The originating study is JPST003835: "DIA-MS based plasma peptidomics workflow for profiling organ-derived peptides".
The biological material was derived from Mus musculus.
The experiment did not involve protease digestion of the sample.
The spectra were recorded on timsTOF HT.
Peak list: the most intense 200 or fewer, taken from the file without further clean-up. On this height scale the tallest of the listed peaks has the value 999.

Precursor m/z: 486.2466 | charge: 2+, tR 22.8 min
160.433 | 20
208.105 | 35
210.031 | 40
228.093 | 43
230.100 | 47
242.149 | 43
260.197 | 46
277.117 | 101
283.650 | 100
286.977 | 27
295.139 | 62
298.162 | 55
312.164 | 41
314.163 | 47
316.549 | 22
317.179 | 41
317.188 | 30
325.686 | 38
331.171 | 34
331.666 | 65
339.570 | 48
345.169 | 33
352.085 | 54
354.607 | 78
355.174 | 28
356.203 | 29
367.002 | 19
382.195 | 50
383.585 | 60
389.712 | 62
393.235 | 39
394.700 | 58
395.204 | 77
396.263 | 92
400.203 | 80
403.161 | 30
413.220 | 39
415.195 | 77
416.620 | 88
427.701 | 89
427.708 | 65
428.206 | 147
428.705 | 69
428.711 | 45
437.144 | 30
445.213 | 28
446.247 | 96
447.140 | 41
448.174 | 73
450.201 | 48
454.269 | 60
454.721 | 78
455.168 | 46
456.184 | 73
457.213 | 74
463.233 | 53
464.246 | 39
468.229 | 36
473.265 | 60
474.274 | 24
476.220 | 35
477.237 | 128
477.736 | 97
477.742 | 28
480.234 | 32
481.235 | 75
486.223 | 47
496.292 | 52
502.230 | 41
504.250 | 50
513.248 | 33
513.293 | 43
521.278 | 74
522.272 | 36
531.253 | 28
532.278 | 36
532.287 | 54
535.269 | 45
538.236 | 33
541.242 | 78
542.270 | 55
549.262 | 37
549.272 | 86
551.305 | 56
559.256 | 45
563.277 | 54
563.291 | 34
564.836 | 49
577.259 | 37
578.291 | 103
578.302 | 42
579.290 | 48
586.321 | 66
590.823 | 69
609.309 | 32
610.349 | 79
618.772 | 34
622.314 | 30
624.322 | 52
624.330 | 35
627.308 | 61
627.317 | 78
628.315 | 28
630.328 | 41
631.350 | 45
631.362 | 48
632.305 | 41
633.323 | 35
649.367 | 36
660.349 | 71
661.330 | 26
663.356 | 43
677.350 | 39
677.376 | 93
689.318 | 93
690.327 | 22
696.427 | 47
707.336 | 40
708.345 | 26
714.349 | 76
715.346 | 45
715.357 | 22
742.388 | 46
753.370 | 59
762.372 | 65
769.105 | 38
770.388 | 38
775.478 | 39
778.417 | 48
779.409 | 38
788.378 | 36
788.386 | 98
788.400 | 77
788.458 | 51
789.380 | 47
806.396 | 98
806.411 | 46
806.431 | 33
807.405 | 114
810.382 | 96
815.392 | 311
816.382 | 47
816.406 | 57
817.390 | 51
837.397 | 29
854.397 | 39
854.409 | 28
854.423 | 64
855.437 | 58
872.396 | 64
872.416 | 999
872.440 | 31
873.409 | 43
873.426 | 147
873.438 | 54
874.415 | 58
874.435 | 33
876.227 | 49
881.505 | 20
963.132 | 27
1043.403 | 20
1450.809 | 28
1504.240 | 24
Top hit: VGTSKGFEF (99%)
Calculated mass: 970.4760 Da; Explained intensity: 31%; Cleavages seen: 7 of 8; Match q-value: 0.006; Protein match: Protein SON (Son, Q9QX47); Residues: 1633-1641; Protein's organism: Mus musculus; Neutral mass: 970.479 Da; Stretches of unproven order: G6-F7
Peak identities: 277.12 y2-H2O, 314.16 y5++, 394.70 b8-H2O++, 427.71 y8-H2O++, 428.21 y8-NH3++, 428.71 y8-NH3++ iso1, 428.71 y8-NH3++ iso1, 473.27 b5, 477.24 p-H2O++, 477.74 p-H2O++ iso1, 477.74 p-H2O++ iso1, 609.31 y5-H2O, 627.32 y5, 628.32 y5 iso1, 649.37 a7, 660.35 b7-NH3, 677.38 b7, 714.35 y6, 715.35 y6 iso1, 715.36 y6 iso1, 778.42 a8, 788.40 b8-H2O, 789.38 b8-NH3, 806.41 b8, 815.39 y7, 854.41 y8-H2O, 872.42 y8, 873.43 y8 iso1, 874.44 y8 iso2